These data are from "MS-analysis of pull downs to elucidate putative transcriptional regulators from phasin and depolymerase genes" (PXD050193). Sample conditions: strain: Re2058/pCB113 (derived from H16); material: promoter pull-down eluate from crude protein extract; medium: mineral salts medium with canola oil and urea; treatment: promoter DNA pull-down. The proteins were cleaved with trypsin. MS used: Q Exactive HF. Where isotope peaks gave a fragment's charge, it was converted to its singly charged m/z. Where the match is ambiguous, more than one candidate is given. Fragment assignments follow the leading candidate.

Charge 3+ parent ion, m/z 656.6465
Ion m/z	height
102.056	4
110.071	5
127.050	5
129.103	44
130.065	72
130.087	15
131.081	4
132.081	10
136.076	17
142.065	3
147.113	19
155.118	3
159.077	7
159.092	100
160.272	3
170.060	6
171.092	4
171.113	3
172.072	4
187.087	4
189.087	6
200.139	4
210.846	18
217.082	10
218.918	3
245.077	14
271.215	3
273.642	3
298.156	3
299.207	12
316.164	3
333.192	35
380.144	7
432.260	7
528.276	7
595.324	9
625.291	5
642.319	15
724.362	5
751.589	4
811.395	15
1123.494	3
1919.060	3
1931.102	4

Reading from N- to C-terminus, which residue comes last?
Lysine, written K.

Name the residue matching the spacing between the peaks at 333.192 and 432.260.
Between the peaks lies a gap of 99.068, matching valine (V), for which the residue mass is 99.068.

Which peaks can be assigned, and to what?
[(102.056, "immonium E"), (129.103, "y1-H2O"), (130.087, "y1-NH3"), (131.081, "int GT-CO"), (136.076, "immonium Y"), (147.113, "y1"), (159.077, "int GT"), (159.092, "immonium W"), (171.113, "int AV"), (172.072, "int GN"), (189.087, "int TS"), (200.139, "b2"), (217.082, "int SE"), (271.215, "a3"), (299.207, "b3"), (316.164, "y2-NH3"), (333.192, "y2"), (380.144, "int SEY"), (432.260, "y3"), (528.276, "b5"), (595.324, "y4"), (625.291, "b6-NH3"), (642.319, "b6"), (724.362, "y5"), (811.395, "y6"), (1123.494, "y10-NH3")]

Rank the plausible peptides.
#1 KAVNDNWGNGTSEYVWK - 99%